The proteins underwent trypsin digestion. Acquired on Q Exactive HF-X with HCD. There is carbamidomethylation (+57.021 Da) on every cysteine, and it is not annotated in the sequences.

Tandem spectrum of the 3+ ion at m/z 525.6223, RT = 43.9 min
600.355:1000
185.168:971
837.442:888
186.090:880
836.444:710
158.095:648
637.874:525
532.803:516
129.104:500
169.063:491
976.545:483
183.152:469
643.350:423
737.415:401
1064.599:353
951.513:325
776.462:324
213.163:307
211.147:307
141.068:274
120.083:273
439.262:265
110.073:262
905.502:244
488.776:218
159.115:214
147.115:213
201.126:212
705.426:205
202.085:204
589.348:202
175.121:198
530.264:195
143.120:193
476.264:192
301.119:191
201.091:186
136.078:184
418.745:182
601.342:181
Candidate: NADPILDVHPQISR
Probability: 0.99
PTMs: none; Formula: C68H111N21O22; Monoisotopic mass: 1573.8213 Da; Precursor error: +15.1 ppm; Share of listed intensity explained: 51%; Backbone bonds with an ion: 9 of 13; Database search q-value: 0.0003; Source protein: Glutamyl-tRNA reductase (hemA, A0A1D2KTM0); Protein positions: 281-294; Stretches of unproven order: N1-A2, P10-S13
Labelled peaks: Imm-H = 110.073, a2 = 158.095, b2-NH3 = 169.063, y1 = 175.121, int(PI-CO) = 183.152, b2 = 186.090, int(IS) = 201.126, int(PI) = 211.147, b3 = 301.119, y7^2 = 418.745, int(DPIL) = 439.262, y8^2 = 476.264, y9^2 = 532.803, y10^2 = 589.348, y5 = 600.355, y11^2 = 637.874, y6 = 737.415, y8 = 951.513, y9 = 1064.599